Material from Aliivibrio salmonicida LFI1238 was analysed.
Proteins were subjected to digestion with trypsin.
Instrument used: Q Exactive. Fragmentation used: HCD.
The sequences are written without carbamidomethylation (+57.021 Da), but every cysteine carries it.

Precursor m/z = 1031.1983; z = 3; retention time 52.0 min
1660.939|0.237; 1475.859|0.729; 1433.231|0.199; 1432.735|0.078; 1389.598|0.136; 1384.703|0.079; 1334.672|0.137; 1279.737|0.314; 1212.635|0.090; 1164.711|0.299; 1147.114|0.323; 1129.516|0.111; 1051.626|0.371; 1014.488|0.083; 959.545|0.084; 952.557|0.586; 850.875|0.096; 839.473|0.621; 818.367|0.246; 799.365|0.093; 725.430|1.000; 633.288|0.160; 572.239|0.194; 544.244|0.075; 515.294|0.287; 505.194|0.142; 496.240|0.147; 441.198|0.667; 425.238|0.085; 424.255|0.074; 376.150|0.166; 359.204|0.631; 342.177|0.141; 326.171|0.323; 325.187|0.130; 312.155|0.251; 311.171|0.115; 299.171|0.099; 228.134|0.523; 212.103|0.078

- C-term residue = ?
  Arginine (R)

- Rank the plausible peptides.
  INPVEDMPYDEKGQPVDIVLNPLGVPSR, 99%

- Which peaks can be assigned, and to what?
  212.103 [int NP] | 228.134 [b2] | 311.171 [int NPV] | 312.155 [int PVD] | 325.187 [b3] | 326.171 [int PVE] | 342.177 [y3-NH3] | 359.204 [y3] | 376.150 [int PYD] | 424.255 [b4] | 425.238 [int PVDI] | 441.198 [int PVED] | 505.194 [int PYDE] | 515.294 [y5] | 572.239 [int PVEDM] | 633.288 [int PYDEK] | 725.430 [y7] | 799.365 [b7] | 839.473 [y8] | 952.557 [y9] | 959.545 [y18^2] | 1051.626 [y10] | 1147.114 [y21^2] | 1164.711 [y11] | 1212.635 [y22^2] | 1279.737 [y12] | 1334.672 [y24^2] | 1432.735 [y26^2] | 1433.231 [y26^2 isotope] | 1475.859 [y14] | 1660.939 [y16]

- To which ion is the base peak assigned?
  It is y7 at m/z 725.430: the last 7 residues (PLGVPSR), charge 1+.

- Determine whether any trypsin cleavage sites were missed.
  After K12; 1 in total.

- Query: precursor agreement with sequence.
  The theoretical m/z is 1031.1971, which gives an error of +1.1 ppm.